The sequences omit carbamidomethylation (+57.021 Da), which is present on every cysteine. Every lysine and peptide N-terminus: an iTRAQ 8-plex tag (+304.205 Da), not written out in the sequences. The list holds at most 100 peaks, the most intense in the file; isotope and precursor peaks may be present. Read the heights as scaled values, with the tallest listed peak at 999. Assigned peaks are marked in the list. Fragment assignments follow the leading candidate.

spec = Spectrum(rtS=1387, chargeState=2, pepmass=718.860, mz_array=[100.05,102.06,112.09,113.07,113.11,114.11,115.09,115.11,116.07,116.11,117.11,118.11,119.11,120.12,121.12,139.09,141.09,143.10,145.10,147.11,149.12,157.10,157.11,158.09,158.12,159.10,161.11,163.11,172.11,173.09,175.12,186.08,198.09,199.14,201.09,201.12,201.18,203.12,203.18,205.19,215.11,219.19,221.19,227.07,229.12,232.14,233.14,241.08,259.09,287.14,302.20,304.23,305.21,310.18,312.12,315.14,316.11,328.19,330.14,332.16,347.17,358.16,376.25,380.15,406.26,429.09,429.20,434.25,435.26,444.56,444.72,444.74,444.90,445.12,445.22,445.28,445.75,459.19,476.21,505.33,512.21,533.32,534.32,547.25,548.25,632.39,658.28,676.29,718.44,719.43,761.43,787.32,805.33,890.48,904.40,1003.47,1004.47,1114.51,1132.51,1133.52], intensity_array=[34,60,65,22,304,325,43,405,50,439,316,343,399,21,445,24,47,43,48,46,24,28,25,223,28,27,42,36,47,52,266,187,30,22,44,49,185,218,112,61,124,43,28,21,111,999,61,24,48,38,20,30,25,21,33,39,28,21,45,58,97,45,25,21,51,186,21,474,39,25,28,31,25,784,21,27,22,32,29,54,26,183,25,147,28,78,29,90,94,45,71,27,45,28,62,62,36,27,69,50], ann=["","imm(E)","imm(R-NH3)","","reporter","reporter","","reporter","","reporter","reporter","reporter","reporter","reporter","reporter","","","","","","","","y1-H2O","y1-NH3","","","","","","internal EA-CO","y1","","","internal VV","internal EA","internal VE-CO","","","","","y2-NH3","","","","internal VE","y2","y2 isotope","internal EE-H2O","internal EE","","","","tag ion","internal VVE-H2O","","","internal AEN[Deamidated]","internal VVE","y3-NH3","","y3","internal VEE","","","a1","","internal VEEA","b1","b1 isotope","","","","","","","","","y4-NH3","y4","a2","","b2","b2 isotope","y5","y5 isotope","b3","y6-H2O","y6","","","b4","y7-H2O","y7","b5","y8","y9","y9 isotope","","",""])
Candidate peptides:
#1 EVVEEAEN[Deamidated]GR [almost certain]
Chemical formula: C52[13C]7H97N16[15N]O24; Calculated monoisotopic mass: 1435.7098 Da; Explained intensity: 69%; Cleavages seen: 9 of 9; Precursor neutral mass: 1435.705 Da

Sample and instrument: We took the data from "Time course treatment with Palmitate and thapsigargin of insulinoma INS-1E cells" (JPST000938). The sample was prepared from Rattus rattus. Sample conditions: material: INS-1E insulinoma cells; strain: INS-1E. Proteolytic enzyme: trypsin. How were the spectra acquired? On LTQ Orbitrap Velos, using HCD.